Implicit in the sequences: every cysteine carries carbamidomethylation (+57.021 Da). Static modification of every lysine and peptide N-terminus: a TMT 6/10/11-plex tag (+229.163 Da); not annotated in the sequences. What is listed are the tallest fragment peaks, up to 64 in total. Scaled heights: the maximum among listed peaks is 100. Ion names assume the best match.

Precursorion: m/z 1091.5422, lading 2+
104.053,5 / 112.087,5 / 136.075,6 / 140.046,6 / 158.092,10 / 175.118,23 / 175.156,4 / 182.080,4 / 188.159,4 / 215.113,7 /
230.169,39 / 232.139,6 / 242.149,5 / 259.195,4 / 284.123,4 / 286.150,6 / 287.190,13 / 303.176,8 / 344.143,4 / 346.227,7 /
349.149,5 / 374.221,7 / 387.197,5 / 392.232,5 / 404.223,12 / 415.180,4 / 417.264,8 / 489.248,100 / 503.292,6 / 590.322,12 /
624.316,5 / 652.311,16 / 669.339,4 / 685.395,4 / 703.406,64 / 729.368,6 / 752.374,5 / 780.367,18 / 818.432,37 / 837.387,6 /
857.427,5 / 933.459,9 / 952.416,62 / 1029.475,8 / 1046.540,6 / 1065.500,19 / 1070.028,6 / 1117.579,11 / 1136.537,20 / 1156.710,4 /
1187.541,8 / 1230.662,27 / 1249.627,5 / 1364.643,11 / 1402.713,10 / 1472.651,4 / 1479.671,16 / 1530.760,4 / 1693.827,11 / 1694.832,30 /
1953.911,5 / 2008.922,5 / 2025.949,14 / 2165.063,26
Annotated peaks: y1 = 175.118, y2 = 232.139, y3 = 303.176, y4 = 404.223, y5 = 503.292, y6 = 590.322, y7 = 703.406, y8 = 818.432, y9 = 933.459, y10 = 1046.540, y11 = 1117.579, y12 = 1230.662, y14 = 1402.713, y15 = 1530.760, y16 = 1693.827, b1 = 287.190, b2 = 374.221, b3 = 489.248, b4 = 652.311, b5 = 780.367, b6 = 837.387, b7 = 952.416, b8 = 1065.500, b9 = 1136.537, b10 = 1249.627, b11 = 1364.643, b12 = 1479.671, y1-NH3 = 158.092, y2-NH3 = 215.113, y3-NH3 = 286.150, y4-NH3 = 387.197, y7-H2O = 685.395, a1 = 259.195, a2 = 346.227, a4 = 624.316, a5 = 752.374, internal LDD = 344.143, internal YQG = 349.149, internal ALDD = 415.180, imm R-NH3 = 112.087, imm Y = 136.075, whole tag = 230.169
Putative peptide: GSDYQGDIALDDISVTAGR
How sure: near certain, 99%
Molecular formula: C89[13C]4H149N24[15N]O35; Precursor error: -2.5 ppm; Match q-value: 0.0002; Organism: Nematostella vectensis; Order taken from the database: none

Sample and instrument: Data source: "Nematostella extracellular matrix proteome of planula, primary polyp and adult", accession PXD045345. Biological source: Nematostella vectensis. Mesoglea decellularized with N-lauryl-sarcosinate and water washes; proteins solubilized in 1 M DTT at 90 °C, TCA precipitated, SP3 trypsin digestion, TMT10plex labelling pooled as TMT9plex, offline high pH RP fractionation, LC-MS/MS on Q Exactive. Experimental condition: material: decellularized mesoglea (extracellular matrix). Proteolytic enzyme: trypsin. Acquisition instrument: Q Exactive.